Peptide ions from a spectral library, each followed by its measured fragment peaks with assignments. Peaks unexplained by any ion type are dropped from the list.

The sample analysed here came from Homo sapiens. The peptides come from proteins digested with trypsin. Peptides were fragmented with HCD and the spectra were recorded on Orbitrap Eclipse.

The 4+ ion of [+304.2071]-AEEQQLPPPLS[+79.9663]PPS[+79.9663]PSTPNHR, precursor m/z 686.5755
175.1185|21% "y_1"
195.1123|14% "int(PP)"
240.0973|36% "int(EQ-H2O)"
258.1079|10% "int(EQ)"
305.2139|11% "whole tag"
308.1963|10% "int(LPP)"
376.2509|65% "b_1"
405.2489|9% "int(LPPP)"
477.2989|11% "a_2"
505.2935|100% "b_2"
523.2724|48% "y_4"
606.3412|12% "a_3"
624.3199|11% "y_5"
634.3358|89% "b_3"
711.3515|10% "y_6"
734.3954|9% "a_4"
762.3936|57% "b_4"
773.3600|10% "y_14-H3PO4++"
773.8630|18% "y_14-H3PO4++ isotope"
808.4036|41% "y_7"
821.8881|13% "y_15-H3PO4++"
822.3896|17% "y_15-H3PO4++ isotope"
862.4568|12% "a_5"
877.4247|10% "y_8-H3PO4"
890.4514|53% "b_5"
974.4764|17% "y_9-H3PO4"
1003.5347|10% "b_6"
1071.5292|19% "y_10-H3PO4"
Probability: 0.99

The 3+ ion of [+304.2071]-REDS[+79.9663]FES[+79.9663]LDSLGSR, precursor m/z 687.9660
120.0805|8% "Imm-F"
158.0921|11% "y_1-NH3"
175.1186|21% "y_1"
231.1610|7% "b_1++"
295.6823|6% "b_2++"
302.1454|14% "y_3-NH3"
319.1719|14% "y_3"
353.1958|100% "b_3++"
387.7065|65% "b_4-H3PO4++"
432.2558|9% "y_4"
461.2408|16% "b_5-H3PO4++"
501.2773|7% "y_5-H2O"
519.2877|97% "y_5"
525.7620|17% "b_6-H3PO4++"
574.7501|7% "b_6++"
609.2610|9% "b_7-H3PO4++"
634.3143|27% "y_6"
655.3071|27% "p-H3PO4+++"
723.3163|7% "b_9-H3PO4++"
747.3983|19% "y_7"
816.4191|31% "y_8-H3PO4"
945.4608|25% "y_9-H3PO4"
1092.5289|21% "y_10-H3PO4"
Probability: 0.99